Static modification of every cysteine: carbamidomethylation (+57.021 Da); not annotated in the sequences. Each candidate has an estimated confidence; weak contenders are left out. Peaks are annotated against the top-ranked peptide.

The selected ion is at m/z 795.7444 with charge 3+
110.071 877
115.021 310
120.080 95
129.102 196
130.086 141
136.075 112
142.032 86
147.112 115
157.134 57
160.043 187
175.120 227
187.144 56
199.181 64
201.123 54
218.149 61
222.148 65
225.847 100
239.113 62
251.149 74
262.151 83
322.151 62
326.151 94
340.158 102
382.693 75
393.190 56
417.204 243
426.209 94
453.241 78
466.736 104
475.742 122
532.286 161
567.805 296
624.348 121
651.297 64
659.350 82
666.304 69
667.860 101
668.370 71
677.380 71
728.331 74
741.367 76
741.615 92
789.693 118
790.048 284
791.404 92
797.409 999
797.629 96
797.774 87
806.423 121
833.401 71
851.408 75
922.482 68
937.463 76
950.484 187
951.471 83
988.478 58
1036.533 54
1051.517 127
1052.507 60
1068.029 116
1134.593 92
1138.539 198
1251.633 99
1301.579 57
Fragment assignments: {"immonium H": 110.071, "y1-H2O+": 129.102, "y1-NH3+": 130.086, "y1+": 147.112, "y2-NH3+": 201.123, "y2+": 218.149, "b5++": 326.151, "b6++": 382.693, "b7-H2O++": 417.204, "b7++": 426.209, "b8-H2O++": 466.736, "b8++": 475.742, "b9++": 532.286, "b10++": 567.805, "b11++": 624.348, "b5+": 651.297, "b12-NH3++": 659.350, "b12++": 667.860, "y7+": 677.380, "y8+": 806.423, "b7-H2O+": 833.401, "b7+": 851.408, "a8+": 922.482, "y9+": 937.463, "b8+": 950.484, "y10+": 1051.517, "b10+": 1134.593, "y11+": 1138.539, "y12+": 1251.633}
Top hit: RHENNLSVLAISNMEASSTLAK
Match confidence: 99%
Could also be: none
Modifications: none; Calculated monoisotopic mass: 2384.2118 Da; Matched intensity: 49%; Bonds covered: 13 of 21; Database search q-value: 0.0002; Protein match: AT-rich interactive domain-containing protein 2 (ARID2, Q68CP9); Protein's organism: Homo sapiens; Precursor neutral mass: 2384.211 Da

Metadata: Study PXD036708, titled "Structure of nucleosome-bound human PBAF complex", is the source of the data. Organism(s): Homo sapiens. Sample conditions: strain: Expi293F; material: purified recombinant PBAF complex bound to acetylated nucleosome; treatment: DSS cross-linking with ADP-BeF3. Proteins were digested with trypsin. Fragmentation: HCD; instrument: Q Exactive.